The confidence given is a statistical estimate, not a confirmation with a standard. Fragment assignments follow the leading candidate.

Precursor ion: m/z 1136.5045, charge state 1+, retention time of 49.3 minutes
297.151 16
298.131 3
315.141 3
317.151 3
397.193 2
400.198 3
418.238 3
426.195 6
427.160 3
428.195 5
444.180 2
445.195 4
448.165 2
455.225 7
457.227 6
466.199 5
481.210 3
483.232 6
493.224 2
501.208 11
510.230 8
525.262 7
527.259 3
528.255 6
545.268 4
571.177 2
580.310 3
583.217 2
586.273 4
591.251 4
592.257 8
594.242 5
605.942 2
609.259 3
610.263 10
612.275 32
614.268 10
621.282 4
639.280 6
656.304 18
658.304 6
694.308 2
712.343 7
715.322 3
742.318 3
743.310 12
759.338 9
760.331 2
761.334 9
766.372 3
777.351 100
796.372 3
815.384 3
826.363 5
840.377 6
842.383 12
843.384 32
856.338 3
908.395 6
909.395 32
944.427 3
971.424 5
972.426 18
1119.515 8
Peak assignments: 481.210 = y3, 609.259 = y4, 777.351 = y6, 908.395 = y7, 528.255 = b5, 656.304 = b6, 842.383 = b7, 971.424 = b8, 591.251 = y4-H2O, 759.338 = y6-H2O, 760.331 = y6-NH3, 510.230 = b5-H2O, 639.280 = b6-NH3, 297.151 = internal PAQ, 428.195 = internal MPAQ, 444.180 = internal QWE, 483.232 = internal PAQW, 612.275 = internal PAQWE
Candidate: EVMPAQWEF (secure)
Modifications: none | Molecular formula: C53H73N11O15S | Error: -3.2 ppm | Share of listed intensity explained: 46% | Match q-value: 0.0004 | Protein's organism: Homo sapiens | Precursor neutral mass: 1135.497 Da

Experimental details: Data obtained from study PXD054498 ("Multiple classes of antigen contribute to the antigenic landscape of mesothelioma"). Organism(s): Homo sapiens. Conditions of this sample: material: pleural effusion cells; clinical group: epithelioid malignant pleural mesothelioma; extract: HLA class I peptides (W6/32 immunoprecipitation). Proteolytic digestion was not part of the sample preparation. What were the spectra measured on? Bruker Daltonics timsTOF series.